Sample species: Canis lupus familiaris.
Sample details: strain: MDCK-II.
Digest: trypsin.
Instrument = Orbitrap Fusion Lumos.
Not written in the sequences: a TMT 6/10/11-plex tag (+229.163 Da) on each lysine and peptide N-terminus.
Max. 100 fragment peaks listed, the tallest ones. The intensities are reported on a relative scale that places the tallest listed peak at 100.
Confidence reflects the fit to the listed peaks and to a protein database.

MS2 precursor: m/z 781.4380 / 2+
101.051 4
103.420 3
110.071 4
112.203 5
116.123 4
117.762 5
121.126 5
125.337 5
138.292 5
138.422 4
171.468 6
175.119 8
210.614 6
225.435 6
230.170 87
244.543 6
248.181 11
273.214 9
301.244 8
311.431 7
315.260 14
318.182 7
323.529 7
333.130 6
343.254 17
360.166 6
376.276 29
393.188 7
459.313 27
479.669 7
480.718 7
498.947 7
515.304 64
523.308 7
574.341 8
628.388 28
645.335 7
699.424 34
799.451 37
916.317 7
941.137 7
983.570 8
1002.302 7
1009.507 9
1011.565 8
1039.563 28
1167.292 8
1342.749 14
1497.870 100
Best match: IGDLAPQDM[+15.9949]K
Match probability: 99%
Modified residues: oxidation on M9; Formula: C62[13C]8H118N14[15N]2O21S; Precursor error: +1.7 ppm; Explained intensity: 55%; Backbone bonds with an ion: 6 of 9; Source protein: Rho GTPase-activating protein 18 (ARHGAP18, A0A8C0PTZ3); Position in protein: 275-284; Taxon: Canis lupus; Precursor neutral mass: 1560.861 Da; Residues whose order the peaks leave open: G2-D3, P6-D8
Interpreted peaks: 376.276 [y1] | 523.308 [y2] | 343.254 [b1] | 515.304 [b3] | 628.388 [b4] | 699.424 [b5] | 1039.563 [b8] | 459.313 [y2-CH4SO] | 574.341 [y3-CH4SO] | 799.451 [y5-CH4SO] | 983.570 [y7-CH4SO] | 315.260 [a1] | 1011.565 [a8] | 230.170 [intact tag]